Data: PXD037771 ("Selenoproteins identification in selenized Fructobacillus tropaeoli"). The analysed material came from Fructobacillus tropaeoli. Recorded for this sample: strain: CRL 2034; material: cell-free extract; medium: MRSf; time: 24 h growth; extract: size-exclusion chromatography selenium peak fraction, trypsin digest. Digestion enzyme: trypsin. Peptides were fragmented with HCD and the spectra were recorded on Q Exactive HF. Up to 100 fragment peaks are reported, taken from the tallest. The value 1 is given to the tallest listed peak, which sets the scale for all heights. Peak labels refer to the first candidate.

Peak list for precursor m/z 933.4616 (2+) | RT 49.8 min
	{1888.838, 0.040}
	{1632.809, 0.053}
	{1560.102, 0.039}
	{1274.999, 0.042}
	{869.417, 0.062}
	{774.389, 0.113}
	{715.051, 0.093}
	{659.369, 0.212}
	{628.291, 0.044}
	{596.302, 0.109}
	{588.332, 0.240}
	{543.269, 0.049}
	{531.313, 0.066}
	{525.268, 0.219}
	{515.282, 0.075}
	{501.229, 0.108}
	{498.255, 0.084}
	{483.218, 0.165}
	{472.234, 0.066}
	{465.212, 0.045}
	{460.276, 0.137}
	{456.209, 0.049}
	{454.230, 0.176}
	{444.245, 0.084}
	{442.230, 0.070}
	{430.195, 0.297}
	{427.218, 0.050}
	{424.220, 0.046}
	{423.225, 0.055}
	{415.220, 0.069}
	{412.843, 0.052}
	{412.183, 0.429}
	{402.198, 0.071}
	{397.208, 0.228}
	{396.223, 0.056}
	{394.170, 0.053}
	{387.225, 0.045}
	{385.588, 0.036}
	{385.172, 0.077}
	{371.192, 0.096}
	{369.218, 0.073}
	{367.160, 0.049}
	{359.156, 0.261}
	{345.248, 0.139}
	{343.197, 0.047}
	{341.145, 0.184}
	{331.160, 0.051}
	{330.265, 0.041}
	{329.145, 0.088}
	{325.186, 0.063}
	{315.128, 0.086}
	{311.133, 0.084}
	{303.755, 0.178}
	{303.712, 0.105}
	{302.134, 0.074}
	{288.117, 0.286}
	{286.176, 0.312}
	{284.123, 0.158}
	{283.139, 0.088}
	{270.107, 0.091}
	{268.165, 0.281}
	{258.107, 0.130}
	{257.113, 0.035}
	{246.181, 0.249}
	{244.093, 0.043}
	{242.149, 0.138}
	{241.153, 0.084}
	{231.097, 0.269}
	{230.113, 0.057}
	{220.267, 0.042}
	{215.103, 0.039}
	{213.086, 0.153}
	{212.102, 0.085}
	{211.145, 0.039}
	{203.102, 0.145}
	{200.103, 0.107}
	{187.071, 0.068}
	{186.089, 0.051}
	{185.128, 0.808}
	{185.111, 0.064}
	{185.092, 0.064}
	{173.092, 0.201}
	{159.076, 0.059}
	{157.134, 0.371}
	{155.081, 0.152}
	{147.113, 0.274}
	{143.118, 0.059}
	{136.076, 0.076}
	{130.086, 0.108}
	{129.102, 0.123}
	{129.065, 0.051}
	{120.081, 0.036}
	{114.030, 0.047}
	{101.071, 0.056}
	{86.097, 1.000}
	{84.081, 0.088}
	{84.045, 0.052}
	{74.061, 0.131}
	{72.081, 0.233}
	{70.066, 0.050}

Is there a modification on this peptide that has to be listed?
No modifications to list.

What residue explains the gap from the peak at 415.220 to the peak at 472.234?
The two peaks differ by 57.014; this matches glycine (G), residue mass 57.021.

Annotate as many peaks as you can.
147.113 is y1 +K, 246.181 is y2 +V, 345.248 is y3 +V, 460.276 is y4 +D, 531.313 is y5 +A, 588.332 is y6 +G, 659.369 is y7 +A, 774.389 is y8 +D, 185.128 is b2 +IA, 286.176 is b3 +T, 415.220 is b4 +E, 472.234 is b5 +G, 543.269 is b6 +A, 129.102 is y1-18, 130.086 is y1-17, 268.165 is b3-18, 397.208 is b4-18, 454.230 is b5-18, 525.268 is b6-18, 596.302 is b7-18, 157.134 is a2, 387.225 is a4, 444.245 is a5, 515.282 is a6, 101.071 is internal GA-28, 129.065 is internal GA, 155.081 is internal AT-18, 159.076 is internal AS, 173.092 is internal AT, 187.071 is internal EG, 200.103 is internal GAA, 203.102 is internal TE-28, 212.102 is internal AAS-18, 213.086 is internal TE-18, 215.103 is internal DV, 230.113 is internal AAS, 231.097 is internal TE, 244.093 is internal DAG, 258.107 is internal EGA, 270.107 is internal TEG-18, 284.123 is internal ATE-18, 288.117 is internal TEG, 302.134 is internal ATE, 315.128 is internal DAGA, 329.145 is internal EGAA, 359.156 is internal ATEG, 72.081 is immonium V, 74.061 is immonium T, 84.045 is immonium E-18, 84.081 is immonium K-17, 86.097 is immonium L/I, 136.076 is immonium Y

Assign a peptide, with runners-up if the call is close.
1. IATEGAASDLYDAGADVVK - 99%

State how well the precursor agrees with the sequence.
Compared with the calculated m/z (933.4600), the error amounts to +1.7 ppm.

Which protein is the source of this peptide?
IMP dehydrogenase/GMP reductase (GuaB) (R53137_KAKDMLNK_00531, A0ABM9MRI7), residues 174 to 192 (shared; other genes: 1).

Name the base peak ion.
The peak at m/z 86.097 belongs to immonium L/I, i.e. the immonium ion of leucine or isoleucine.

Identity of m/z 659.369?
Ion y7 is the peak at m/z 659.369: the last 7 residues (AGADVVK), charge 1+.